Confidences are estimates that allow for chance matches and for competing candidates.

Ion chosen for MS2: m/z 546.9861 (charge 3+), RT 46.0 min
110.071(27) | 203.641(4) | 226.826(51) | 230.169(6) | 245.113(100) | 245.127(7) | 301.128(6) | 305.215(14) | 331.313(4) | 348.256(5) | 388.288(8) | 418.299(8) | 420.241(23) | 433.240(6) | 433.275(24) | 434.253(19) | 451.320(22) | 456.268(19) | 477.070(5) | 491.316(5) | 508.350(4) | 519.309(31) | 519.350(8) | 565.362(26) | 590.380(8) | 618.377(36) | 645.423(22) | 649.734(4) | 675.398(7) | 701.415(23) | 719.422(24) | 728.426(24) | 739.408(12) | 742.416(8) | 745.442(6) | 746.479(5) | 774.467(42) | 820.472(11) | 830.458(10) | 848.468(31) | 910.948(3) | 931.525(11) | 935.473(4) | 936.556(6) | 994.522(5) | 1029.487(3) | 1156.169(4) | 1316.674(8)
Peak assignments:
451.32 y(1) +K[+304.2071]
565.36 y(2) +N
728.43 y(3) +Y
433.24 y(4)^2+ +H
994.52 y(5) +E
433.28 b(1) +[+304.2071]-Q
645.42 b(3) +LV
774.47 b(4) +E
456.27 b(5)^2+ +H
848.47 y(4)-NH3
110.07 immonium H
305.22 tag ion
Top hit: [+304.2071]-QLVEHYNK[+304.2071] - near certain, 99%
PTMs: a TMTpro tag on the N-terminus and a TMTpro tag on K8
Monoisotopic mass: 1637.9386 Da
Mass error: -1.3 ppm
Intensity explained: 35%
Protein match: Uncharacterized protein (Bd2364, Q6MKM4)
Residues: 405-412
Species: Bdellovibrio bacteriovorus
Order not fixed by the main ion series: L2-V3

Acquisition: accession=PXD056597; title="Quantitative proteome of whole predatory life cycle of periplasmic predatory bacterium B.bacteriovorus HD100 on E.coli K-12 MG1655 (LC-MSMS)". Species: Bdellovibrio bacteriovorus HD100. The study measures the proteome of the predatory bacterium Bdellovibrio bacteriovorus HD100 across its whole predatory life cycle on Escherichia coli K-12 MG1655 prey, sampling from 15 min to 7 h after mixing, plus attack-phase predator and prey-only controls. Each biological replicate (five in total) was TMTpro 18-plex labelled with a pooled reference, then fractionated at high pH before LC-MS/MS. Sample conditions: strain: HD100 and K-12 MG1655; material: cell pellet; genotype: wild type; medium: Ca/HEPES buffer. Protease: trypsin. The instrument was Orbitrap Fusion Lumos.